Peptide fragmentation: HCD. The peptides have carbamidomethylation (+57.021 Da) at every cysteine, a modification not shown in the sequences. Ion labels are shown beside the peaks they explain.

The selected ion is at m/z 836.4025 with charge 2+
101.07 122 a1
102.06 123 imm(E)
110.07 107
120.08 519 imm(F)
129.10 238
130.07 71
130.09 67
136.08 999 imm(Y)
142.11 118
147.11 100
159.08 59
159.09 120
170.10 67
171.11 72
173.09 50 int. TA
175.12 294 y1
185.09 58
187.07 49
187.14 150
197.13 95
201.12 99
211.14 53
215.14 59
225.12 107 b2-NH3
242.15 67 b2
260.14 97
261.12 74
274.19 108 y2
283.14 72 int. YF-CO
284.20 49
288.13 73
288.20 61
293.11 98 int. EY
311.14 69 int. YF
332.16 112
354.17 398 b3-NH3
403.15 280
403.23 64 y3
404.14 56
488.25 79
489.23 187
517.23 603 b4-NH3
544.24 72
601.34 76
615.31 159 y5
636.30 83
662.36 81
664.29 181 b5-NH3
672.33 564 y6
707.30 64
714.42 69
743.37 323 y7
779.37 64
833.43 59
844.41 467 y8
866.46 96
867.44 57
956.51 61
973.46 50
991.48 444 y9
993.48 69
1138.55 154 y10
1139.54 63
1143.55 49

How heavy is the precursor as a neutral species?
Multiplying (m/z − 1.00728) by 2 gives a neutral mass of 1670.790 Da.

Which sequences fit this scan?
- QLEYFFTAGPDEVR [99%]

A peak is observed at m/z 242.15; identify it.
It is b2 at m/z 242.15: the first 2 residues (QL), charge 1+.

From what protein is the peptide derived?
Obg-like ATPase 1 (OLA1, Q9NTK5), residues 304 to 317.